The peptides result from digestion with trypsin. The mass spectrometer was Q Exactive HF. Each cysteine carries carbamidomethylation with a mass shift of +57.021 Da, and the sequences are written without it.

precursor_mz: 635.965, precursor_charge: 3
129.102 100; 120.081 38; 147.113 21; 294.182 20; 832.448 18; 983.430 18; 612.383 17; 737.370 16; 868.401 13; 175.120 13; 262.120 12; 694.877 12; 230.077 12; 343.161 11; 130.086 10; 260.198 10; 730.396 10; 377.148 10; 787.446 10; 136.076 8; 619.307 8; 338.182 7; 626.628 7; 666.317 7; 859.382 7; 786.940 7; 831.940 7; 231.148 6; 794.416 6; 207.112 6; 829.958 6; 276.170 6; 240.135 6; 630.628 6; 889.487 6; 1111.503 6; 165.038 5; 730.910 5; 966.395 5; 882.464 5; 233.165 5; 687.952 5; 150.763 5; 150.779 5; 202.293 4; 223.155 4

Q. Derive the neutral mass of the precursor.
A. The neutral mass is 1904.873 Da, from (m/z − 1.00728) × 3.

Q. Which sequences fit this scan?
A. KFDEFQKDMAAQEYR (confidence 0.99)

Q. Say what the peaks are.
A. 120.081 is imm(F), 983.430 is y8, 737.370 is y6, 868.401 is y7, 175.120 is y1, 136.076 is imm(Y), 338.182 is y2, 666.317 is y5, 276.170 is b2, 1111.503 is y9, 966.395 is y8-NH3

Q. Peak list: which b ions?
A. b2.

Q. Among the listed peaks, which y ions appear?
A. y1, y2, y5, y6, y7, y8 and y9.